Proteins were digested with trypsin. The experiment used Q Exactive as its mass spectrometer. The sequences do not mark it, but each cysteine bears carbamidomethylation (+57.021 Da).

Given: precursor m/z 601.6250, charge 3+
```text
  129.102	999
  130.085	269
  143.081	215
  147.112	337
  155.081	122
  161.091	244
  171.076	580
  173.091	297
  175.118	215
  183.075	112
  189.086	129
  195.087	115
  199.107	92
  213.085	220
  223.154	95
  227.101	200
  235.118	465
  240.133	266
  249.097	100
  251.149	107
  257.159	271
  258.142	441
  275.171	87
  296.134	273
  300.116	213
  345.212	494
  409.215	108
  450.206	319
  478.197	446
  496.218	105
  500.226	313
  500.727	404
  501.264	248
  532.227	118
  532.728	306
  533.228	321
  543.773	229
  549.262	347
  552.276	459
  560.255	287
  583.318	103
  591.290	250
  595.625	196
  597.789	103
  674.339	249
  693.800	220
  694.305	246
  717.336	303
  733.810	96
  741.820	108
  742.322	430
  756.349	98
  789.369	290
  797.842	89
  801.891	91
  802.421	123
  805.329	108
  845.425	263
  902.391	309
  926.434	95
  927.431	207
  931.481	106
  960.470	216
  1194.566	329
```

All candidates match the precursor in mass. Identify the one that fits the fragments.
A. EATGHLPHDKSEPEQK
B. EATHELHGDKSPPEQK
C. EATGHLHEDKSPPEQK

Option A. Looking at matched b and y ions, we get 12 for A, 4 for B and 7 for C.

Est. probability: 99%
Ion assignments: 147.112 y1, 275.171 y2, 501.264 y4, 717.336 y6, 845.425 y7, 960.470 y8, 549.262 y9++, 1194.566 y10, 597.789 y10++, 801.891 y14++, 496.218 b5, 543.773 b10++, 129.102 y1-H2O, 130.085 y1-NH3, 257.159 y2-H2O, 258.142 y2-NH3, 183.075 b2-H2O, 478.197 b5-H2O, 591.290 b6-H2O, 756.349 b14-NH3++, 173.091 a2, 595.625 prec-H2O+++, 296.134 int. TGH, 409.215 int. TGHL